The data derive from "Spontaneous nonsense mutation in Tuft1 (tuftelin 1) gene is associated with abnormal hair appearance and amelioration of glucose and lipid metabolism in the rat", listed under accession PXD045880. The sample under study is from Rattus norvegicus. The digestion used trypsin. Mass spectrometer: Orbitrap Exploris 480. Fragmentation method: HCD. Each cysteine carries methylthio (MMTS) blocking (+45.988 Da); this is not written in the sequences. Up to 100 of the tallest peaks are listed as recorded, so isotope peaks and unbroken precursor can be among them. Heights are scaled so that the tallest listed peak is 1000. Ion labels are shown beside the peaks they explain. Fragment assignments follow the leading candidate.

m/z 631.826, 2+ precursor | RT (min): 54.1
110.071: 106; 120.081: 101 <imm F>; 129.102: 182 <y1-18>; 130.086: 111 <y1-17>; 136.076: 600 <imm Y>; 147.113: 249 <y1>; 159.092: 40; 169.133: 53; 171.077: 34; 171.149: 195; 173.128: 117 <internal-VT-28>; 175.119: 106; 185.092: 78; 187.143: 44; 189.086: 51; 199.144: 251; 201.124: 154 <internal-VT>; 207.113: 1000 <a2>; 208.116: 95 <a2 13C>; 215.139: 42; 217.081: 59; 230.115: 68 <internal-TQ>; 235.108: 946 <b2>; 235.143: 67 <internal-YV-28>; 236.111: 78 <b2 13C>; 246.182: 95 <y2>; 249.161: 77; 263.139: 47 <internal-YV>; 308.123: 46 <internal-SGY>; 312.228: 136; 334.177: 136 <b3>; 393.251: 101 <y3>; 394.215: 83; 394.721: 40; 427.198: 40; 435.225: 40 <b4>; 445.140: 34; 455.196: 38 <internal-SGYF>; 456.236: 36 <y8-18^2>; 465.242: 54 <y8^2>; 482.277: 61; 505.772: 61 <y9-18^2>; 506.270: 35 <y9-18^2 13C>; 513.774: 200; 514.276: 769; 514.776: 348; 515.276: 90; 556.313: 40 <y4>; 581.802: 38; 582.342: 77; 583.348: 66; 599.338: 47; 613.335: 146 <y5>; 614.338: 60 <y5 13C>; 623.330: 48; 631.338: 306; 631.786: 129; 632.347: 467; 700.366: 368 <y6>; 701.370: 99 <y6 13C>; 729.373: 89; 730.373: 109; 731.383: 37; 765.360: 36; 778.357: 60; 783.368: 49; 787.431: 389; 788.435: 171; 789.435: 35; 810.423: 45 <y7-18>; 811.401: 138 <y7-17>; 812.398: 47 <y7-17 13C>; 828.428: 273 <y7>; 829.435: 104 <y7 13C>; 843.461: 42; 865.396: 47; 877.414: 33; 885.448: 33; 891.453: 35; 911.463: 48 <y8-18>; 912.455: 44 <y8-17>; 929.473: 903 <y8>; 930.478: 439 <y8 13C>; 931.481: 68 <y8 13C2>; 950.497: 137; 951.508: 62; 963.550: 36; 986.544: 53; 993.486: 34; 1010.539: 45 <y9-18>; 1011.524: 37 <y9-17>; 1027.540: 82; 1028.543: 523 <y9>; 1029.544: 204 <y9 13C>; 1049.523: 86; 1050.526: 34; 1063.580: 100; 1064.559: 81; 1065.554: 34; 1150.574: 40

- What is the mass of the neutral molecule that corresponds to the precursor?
  (m/z − 1.00728) × 2 = 1261.637 Da.

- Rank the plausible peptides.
  - AYVTQSGYFVK [0.99]